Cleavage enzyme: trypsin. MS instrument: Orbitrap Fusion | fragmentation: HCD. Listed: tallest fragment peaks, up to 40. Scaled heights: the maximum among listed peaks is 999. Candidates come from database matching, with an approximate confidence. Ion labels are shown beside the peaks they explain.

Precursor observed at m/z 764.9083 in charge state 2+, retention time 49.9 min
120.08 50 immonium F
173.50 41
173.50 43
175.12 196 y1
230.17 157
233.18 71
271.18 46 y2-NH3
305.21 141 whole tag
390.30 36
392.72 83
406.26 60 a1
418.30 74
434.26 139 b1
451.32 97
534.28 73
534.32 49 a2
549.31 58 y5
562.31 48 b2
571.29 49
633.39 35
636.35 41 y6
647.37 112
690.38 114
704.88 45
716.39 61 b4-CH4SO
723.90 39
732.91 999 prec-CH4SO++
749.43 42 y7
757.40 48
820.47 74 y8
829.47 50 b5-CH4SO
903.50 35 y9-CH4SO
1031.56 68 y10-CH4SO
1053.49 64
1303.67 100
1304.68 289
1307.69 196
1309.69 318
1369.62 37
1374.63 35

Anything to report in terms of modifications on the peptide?
Yes, it is modified: a TMTpro tag on the N-terminus and oxidation on M3.

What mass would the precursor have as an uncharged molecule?
Neutral mass = 2 × (m/z − 1.00728) = 1527.802 Da.

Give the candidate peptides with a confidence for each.
(+304.21)-EQM(+15.99)AISGGFIR [0.99]

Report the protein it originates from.
Synaptosomal-associated protein 25 (Snap25, P60881), residues 125 to 135.

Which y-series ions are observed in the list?
y1, y5, y6, y7 and y8.

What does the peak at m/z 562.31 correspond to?
The identity of the m/z 562.31 peak is b2: the first 2 residues (EQ), charge 1+.